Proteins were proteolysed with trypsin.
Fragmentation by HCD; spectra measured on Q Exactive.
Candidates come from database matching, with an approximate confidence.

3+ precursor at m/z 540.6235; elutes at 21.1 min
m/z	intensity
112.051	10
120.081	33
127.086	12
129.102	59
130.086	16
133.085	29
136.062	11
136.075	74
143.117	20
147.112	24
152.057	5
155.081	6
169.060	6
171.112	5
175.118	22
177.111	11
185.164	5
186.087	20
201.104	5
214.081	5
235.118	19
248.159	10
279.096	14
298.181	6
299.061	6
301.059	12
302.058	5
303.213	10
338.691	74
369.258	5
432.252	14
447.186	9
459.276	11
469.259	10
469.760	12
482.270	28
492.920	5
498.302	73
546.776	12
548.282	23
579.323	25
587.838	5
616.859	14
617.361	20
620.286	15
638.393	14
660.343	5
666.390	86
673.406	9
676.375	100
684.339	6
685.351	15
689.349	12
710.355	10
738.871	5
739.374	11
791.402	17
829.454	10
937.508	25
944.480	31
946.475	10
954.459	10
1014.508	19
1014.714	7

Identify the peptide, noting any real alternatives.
{"RLVEPAYDPFERK": "99%"}

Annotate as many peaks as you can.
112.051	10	?
120.081	33	immonium F
127.086	12	b2-NH3^2
129.102	59	y1-H2O
130.086	16	y1-NH3
133.085	29	?
136.062	11	?
136.075	74	immonium Y
143.117	20	?
147.112	24	y1
152.057	5	?
155.081	6	?
169.060	6	?
171.112	5	?
175.118	22	?
177.111	11	?
185.164	5	?
186.087	20	?
201.104	5	?
214.081	5	?
235.118	19	?
248.159	10	?
279.096	14	int(YD)
298.181	6	b5^2
299.061	6	?
301.059	12	?
302.058	5	?
303.213	10	y2
338.691	74	y5^2
369.258	5	b3
432.252	14	y3
447.186	9	int(PAYD)
459.276	11	?
469.259	10	?
469.760	12	?
482.270	28	?
492.920	5	?
498.302	73	b4
546.776	12	?
548.282	23	?
579.323	25	y4
587.838	5	?
616.859	14	?
617.361	20	?
620.286	15	?
638.393	14	a6
660.343	5	?
666.390	86	b6
673.406	9	?
676.375	100	y5
684.339	6	?
685.351	15	?
689.349	12	?
710.355	10	?
738.871	5	?
739.374	11	?
791.402	17	y6
829.454	10	b7
937.508	25	?
944.480	31	b8
946.475	10	?
954.459	10	y7
1014.508	19	?
1014.714	7	?

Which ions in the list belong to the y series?
y1, y2, y3, y4, y5, y6 and y7.

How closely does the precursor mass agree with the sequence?
The expected m/z is 540.6229, making the error +1.2 ppm.

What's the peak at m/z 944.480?
That peak, m/z 944.480, is b8: the first 8 residues (RLVEPAYD), charge 1+.

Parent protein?
Uncharacterized protein (CCNA_01024, A0A0H3C8F9), residues 34 to 46.